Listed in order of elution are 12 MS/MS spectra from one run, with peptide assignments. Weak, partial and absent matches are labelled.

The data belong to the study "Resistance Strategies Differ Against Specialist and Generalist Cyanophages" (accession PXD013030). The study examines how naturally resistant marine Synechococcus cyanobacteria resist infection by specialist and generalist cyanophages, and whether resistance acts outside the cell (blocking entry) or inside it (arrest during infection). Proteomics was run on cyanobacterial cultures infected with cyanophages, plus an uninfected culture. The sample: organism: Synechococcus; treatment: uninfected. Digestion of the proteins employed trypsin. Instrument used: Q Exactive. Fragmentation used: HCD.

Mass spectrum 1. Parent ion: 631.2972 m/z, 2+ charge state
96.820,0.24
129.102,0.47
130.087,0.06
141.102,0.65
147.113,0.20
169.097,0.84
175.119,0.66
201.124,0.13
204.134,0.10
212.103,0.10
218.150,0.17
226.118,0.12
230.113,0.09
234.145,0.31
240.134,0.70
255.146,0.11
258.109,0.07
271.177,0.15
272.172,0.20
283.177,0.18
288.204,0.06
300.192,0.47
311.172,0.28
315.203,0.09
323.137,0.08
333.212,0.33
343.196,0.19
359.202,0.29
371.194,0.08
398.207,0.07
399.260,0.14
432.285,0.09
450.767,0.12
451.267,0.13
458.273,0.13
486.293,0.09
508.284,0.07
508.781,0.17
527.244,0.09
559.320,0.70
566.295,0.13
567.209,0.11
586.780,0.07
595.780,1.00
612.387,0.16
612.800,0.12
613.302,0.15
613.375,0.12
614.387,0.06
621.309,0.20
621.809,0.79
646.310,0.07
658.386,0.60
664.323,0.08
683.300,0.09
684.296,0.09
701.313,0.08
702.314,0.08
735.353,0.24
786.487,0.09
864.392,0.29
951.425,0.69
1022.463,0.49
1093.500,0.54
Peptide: APAASEATTS[Formyl]EAK
Estimated confidence: weak
Other possibilities: APAASEAT[Formyl]TSEAK - very weak; APAASEATT[Formyl]SEAK - very weak
The doubt is over which residue is modified.
Matched peaks (best match): 129.102 = y1-H2O, 130.087 = y1-NH3, 141.102 = a2, 147.113 = y1, 169.097 = b2, 201.124 = y2-NH3, 212.103 = int(AAS-H2O), 218.150 = y2, 230.113 = int(AAS), 240.134 = b3, 283.177 = a4, 311.172 = b4, 398.207 = b5, 527.244 = b6, 586.780 = y12-H2O²⁺, 595.780 = y12²⁺, 646.310 = y6-H2O, 735.353 = y7, 864.392 = y8, 951.425 = y9, 1022.463 = y10, 1093.500 = y11

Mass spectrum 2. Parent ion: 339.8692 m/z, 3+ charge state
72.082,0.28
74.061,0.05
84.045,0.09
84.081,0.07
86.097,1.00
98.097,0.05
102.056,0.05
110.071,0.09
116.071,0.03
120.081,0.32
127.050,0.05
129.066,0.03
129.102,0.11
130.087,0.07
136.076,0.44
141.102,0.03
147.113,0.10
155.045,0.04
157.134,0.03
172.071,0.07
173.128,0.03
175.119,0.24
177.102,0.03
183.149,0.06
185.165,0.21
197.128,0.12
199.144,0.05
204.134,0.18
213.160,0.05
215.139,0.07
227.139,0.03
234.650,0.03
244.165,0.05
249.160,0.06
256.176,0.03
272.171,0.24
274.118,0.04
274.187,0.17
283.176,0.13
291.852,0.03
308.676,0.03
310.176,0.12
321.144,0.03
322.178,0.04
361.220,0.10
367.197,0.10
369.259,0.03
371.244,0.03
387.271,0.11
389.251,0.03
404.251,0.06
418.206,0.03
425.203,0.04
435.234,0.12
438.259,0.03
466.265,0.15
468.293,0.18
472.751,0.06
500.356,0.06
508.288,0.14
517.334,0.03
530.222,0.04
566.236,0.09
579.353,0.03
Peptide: GSHVHLIVR
Estimated confidence: weak
Matched peaks: 72.082 = imm. V, 86.097 = imm. L/I, 110.071 = imm. H, 127.050 = b2-H2O, 175.119 = y1, 256.176 = y2-H2O, 274.187 = y2, 291.852 = y7³⁺, 369.259 = y3-H2O, 387.271 = y3, 500.356 = y4

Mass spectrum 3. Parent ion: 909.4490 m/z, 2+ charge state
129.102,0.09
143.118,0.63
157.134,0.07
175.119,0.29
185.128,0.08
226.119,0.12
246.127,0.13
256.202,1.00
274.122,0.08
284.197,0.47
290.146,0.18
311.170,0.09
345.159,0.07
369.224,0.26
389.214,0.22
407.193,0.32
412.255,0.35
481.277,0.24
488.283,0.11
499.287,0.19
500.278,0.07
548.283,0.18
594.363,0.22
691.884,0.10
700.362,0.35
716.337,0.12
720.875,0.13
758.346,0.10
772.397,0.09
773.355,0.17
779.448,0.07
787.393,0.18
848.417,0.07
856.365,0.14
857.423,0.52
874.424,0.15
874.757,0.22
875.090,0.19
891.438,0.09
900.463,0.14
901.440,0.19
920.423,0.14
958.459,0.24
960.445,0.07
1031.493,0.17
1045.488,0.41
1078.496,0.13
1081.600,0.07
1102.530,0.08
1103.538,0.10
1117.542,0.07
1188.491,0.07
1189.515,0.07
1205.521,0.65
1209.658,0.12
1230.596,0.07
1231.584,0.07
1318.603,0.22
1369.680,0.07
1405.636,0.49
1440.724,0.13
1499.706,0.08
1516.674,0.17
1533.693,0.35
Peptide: AIESGQQAMTAEVMPPR selected as M+2
Estimated confidence: moderate
Matched peaks: 157.134 = a2, 175.119 = y1, 185.128 = b2, 369.224 = y3, 900.463 = y8, 1031.493 = y9, 1102.530 = y10, 1103.538 = y10 M+1, 1230.596 = y11

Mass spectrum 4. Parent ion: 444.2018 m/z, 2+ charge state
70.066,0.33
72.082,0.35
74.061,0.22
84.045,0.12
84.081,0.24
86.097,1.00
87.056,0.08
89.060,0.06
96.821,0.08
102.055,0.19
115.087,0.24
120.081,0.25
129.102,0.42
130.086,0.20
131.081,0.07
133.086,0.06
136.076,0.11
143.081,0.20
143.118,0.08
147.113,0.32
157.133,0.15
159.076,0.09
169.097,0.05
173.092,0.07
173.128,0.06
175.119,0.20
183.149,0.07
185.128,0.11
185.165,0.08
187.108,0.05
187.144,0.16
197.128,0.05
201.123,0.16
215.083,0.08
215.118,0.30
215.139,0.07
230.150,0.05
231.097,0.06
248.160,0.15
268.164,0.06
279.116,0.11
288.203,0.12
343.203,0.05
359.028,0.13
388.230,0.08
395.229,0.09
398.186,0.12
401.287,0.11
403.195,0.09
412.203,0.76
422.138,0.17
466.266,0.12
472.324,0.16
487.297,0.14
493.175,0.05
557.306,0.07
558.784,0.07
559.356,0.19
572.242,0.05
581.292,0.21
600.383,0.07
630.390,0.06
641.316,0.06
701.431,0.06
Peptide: [Formyl]-MFDAFTK
Estimated confidence: strong
Matched peaks: 74.061 = imm. T, 84.081 = imm. K-NH3, 120.081 = imm. F, 129.102 = y1-H2O, 130.086 = y1-NH3, 147.113 = y1, 230.150 = y2-H2O, 248.160 = y2, 279.116 = a2, 395.229 = y3, 422.138 = b3, 466.266 = y4, 493.175 = b4, 581.292 = y5

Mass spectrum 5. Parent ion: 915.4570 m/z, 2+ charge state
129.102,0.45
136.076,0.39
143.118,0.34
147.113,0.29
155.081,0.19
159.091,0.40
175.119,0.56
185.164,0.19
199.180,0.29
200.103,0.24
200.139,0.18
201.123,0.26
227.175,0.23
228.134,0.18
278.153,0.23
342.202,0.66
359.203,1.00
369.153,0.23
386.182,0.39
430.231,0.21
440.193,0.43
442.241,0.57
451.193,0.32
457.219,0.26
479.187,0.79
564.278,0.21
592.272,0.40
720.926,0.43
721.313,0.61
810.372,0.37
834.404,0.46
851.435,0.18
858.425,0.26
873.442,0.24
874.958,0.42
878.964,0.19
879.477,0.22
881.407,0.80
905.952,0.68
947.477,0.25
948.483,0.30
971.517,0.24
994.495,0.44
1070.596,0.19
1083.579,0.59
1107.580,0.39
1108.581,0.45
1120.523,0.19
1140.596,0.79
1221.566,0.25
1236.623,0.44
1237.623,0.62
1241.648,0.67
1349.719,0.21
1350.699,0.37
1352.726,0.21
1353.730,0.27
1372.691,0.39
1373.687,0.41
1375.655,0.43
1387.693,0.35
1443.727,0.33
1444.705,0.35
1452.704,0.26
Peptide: QAWAMTGPITQGLDPSR selected as M+1
Estimated confidence: very strong
Matched peaks: 159.091 = imm. W, 175.119 = y1, 200.103 = b2, 359.203 = y3, 369.153 = b3-NH3, 386.182 = b3, 440.193 = b4-NH3, 457.219 = b4, 873.442 = y8, 905.952 = prec-H2O²⁺, 1083.579 = y10, 1140.596 = y11, 1241.648 = y12, 1372.691 = y13, 1373.687 = y13 M+1, 1443.727 = y14, 1452.704 = b14-H2O

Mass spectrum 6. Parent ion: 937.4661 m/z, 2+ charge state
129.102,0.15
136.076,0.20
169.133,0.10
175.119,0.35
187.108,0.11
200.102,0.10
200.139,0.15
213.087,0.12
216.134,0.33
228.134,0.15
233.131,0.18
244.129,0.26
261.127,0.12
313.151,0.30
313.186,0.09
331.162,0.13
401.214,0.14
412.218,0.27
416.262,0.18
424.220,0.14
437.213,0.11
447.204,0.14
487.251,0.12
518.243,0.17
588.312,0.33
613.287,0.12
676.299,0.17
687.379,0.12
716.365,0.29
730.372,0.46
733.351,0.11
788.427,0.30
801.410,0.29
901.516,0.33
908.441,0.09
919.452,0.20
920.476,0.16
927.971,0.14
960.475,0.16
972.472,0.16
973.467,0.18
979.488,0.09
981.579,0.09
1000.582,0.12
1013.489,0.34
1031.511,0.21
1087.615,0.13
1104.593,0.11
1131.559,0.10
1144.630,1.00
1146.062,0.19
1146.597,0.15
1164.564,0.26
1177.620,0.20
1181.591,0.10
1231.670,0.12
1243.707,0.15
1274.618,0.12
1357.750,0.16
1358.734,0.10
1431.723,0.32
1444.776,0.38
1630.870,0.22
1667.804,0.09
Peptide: QVVDPGIGQAGSLVDFDR selected as M+1
Estimated confidence: very weak
Other possibilities: Q[Deamidated]VVDPGIGQAGSLVDFDR - very weak
Matched peaks (best match): 175.119 = y1, 200.139 = a2, 228.134 = b2, 424.220 = b4-H2O, 437.213 = y3, 716.365 = y14²⁺, 908.441 = y8, 927.971 = prec-H2O²⁺, 979.488 = y9, 1164.564 = y11, 1431.723 = y14

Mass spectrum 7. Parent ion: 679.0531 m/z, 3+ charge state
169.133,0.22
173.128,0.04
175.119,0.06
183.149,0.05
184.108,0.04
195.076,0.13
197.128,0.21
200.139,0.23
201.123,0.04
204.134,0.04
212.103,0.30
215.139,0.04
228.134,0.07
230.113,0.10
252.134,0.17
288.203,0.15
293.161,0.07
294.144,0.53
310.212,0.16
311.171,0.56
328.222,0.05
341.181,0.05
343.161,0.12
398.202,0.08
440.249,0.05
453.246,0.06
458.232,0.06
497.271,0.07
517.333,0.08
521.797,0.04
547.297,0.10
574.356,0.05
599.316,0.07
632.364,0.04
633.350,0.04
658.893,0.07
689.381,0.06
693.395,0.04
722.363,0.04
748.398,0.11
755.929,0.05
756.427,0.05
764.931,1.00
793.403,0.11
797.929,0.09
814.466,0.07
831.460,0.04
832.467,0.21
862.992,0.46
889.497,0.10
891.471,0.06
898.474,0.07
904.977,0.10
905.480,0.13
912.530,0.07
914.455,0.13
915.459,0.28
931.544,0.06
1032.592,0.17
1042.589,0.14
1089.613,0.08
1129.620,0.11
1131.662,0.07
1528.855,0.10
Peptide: no confident match

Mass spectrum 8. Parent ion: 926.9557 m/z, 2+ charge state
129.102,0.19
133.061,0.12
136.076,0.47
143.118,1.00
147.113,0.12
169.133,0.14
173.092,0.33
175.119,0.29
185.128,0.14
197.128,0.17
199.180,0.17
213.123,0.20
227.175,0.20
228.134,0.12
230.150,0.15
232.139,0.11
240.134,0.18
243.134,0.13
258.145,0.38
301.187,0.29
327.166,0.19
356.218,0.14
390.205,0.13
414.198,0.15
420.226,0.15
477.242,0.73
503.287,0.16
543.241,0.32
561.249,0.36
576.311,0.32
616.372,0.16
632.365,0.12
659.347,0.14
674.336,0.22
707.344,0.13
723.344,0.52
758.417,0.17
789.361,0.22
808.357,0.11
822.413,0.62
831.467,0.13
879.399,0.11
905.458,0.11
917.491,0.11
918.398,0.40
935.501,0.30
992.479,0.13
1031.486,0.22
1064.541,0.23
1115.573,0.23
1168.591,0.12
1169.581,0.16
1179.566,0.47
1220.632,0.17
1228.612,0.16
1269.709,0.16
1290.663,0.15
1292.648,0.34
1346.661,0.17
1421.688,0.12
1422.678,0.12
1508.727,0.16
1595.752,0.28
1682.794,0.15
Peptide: [Carbamidomethyl]-LSSSELDEIVM[Oxidation]VGGSTR
Estimated confidence: strong
Matched peaks: 143.118 = a1, 175.119 = y1, 230.150 = a2, 240.134 = b2-H2O, 243.134 = int(EL), 258.145 = b2, 327.166 = b3-H2O, 414.198 = b4-H2O, 477.242 = y5, 543.241 = b5-H2O, 561.249 = b5, 576.311 = y6, 659.347 = y7-CH4SO, 674.336 = b6, 723.344 = y7, 758.417 = y8-CH4SO, 789.361 = b7, 822.413 = y8, 917.491 = y9-H2O, 918.398 = b8, 935.501 = y9, 1031.486 = b9, 1064.541 = y10, 1115.573 = y11-CH4SO, 1179.566 = y11, 1292.648 = y12, 1421.688 = y13, 1508.727 = y14, 1595.752 = y15, 1682.794 = y16

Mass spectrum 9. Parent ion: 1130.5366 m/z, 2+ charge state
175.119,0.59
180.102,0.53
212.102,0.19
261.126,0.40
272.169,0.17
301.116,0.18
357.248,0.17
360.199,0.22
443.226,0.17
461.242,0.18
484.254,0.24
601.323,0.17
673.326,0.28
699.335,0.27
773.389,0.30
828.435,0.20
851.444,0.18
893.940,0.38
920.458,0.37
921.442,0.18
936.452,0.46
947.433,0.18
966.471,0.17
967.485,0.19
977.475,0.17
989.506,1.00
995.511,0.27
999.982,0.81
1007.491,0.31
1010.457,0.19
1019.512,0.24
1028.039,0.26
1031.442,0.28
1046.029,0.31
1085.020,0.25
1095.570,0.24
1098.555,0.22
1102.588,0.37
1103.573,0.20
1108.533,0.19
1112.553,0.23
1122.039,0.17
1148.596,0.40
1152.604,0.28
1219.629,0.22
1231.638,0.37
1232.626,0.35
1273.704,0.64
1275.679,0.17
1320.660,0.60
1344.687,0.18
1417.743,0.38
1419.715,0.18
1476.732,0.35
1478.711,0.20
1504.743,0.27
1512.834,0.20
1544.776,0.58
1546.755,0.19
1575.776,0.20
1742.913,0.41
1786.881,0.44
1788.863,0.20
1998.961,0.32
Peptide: IM[Oxidation]PDPNAC[Carbamidomethyl]LELPEQALEFR selected as M+1
Estimated confidence: strong
Matched peaks: 175.119 = y1, 261.126 = b2, 461.242 = int(ALEF), 893.940 = y15²⁺, 989.506 = y8, 999.982 = y17²⁺, 1102.588 = y9, 1231.638 = y10, 1504.743 = y12, 1575.776 = y13, 1786.881 = y15, 1998.961 = y17

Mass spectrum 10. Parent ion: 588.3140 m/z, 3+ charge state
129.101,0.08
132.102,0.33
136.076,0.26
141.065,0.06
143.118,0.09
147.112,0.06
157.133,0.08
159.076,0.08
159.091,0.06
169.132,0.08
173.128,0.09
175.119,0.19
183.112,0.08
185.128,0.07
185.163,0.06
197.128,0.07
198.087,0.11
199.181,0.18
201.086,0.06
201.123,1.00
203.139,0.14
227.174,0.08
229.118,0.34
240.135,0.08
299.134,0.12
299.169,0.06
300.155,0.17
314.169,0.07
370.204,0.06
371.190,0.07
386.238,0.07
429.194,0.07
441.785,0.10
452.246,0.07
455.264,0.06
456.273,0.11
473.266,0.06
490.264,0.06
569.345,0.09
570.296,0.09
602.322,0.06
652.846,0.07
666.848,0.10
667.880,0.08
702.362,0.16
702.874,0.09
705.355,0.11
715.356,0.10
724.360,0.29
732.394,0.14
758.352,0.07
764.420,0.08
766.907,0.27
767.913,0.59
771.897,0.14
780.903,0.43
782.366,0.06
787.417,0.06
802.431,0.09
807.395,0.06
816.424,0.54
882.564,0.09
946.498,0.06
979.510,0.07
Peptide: DLAELIEH[Carbamidomethyl]RPESLAL
Estimated confidence: weak
Other possibilities: DLAELIEHRPE[Carbamidomethyl]SLAL - very weak
The doubt is over which residue is modified.
Matched peaks (best match): 132.102 = y1, 185.128 = y2-H2O, 199.181 = int(LI-CO), 201.086 = int(AE), 201.123 = a2, 203.139 = y2, 227.174 = int(LI), 229.118 = b2, 300.155 = b3, 314.169 = int(LAE), 429.194 = b4, 490.264 = y8²⁺, 602.322 = y10-H2O²⁺, 667.880 = y11²⁺, 715.356 = b12-H2O²⁺, 724.360 = b12²⁺, 732.394 = y12²⁺, 767.913 = y13²⁺, 771.897 = b13-H2O²⁺, 780.903 = b13²⁺, 816.424 = b14²⁺

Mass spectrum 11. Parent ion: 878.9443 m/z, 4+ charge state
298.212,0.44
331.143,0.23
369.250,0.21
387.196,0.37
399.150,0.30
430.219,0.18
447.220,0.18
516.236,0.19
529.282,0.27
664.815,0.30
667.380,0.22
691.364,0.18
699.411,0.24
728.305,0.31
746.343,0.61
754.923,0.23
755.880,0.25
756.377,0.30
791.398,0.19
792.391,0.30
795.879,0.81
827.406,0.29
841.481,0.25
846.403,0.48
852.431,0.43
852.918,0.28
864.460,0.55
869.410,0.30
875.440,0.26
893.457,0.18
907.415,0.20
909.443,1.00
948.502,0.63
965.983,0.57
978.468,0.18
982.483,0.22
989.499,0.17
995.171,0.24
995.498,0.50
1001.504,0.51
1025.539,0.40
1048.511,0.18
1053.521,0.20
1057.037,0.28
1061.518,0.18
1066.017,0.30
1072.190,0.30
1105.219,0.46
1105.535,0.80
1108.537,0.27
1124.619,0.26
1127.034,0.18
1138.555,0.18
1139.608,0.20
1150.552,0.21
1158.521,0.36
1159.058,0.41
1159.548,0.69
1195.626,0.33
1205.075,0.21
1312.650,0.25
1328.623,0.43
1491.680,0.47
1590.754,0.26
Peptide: VVVAC[Carbamidomethyl]PVKGDVAGEEALNIVYGINHDLYEPDR selected as M+1
Estimated confidence: very strong
Matched peaks: 298.212 = b3, 331.143 = int(VAC[Carbamidomethyl]), 369.250 = b4, 387.196 = y3, 516.236 = y4, 529.282 = b5, 664.815 = y11²⁺, 691.364 = b14²⁺, 746.343 = y12²⁺, 755.880 = b15²⁺, 756.377 = b15²⁺ M+1, 791.398 = b16²⁺, 792.391 = y6, 795.879 = y13²⁺, 852.431 = y14²⁺, 907.415 = y7, 909.443 = y15²⁺, 965.983 = y16²⁺, 995.171 = y27³⁺, 995.498 = y27³⁺ M+1, 1001.504 = y17²⁺, 1025.539 = b10, 1048.511 = y28³⁺, 1057.037 = y18-H2O²⁺, 1066.017 = y18²⁺, 1072.190 = y29³⁺, 1105.219 = y30³⁺, 1124.619 = b11, 1150.552 = y20-NH3²⁺, 1158.521 = y9, 1159.058 = y20²⁺, 1328.623 = y11, 1491.680 = y12, 1590.754 = y13

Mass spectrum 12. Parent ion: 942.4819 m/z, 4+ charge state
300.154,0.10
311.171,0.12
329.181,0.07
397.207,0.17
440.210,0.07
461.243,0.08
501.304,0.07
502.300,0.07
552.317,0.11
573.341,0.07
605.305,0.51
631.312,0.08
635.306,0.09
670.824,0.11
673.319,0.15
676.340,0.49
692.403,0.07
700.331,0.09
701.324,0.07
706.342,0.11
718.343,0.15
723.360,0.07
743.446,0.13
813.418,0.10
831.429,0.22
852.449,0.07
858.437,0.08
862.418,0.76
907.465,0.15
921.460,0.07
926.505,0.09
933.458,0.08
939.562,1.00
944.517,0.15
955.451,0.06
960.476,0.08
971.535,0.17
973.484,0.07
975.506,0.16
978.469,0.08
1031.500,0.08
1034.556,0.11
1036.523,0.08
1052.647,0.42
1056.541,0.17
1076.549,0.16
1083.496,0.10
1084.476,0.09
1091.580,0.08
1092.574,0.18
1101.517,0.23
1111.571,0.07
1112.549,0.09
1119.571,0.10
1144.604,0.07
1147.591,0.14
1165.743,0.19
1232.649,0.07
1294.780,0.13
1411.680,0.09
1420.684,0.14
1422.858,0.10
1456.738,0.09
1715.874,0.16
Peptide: DIASANTGATAQPAAAIQPAVEPVVGSEATLWAPFGER selected as M+3
Estimated confidence: strong
Matched peaks: 300.154 = b3, 311.171 = int(PAAA), 397.207 = int(PAVE), 440.210 = b5-H2O, 552.317 = int(PAAAIQ), 605.305 = y5, 673.319 = b7, 676.340 = y6, 858.437 = y16²⁺, 862.418 = y7, 955.451 = b11-H2O, 975.506 = y8, 1056.541 = y20²⁺, 1076.549 = y9, 1083.496 = b12-H2O, 1101.517 = b12, 1111.571 = y21-H2O²⁺, 1147.591 = y10, 1411.680 = b16, 1420.684 = y13, 1715.874 = y16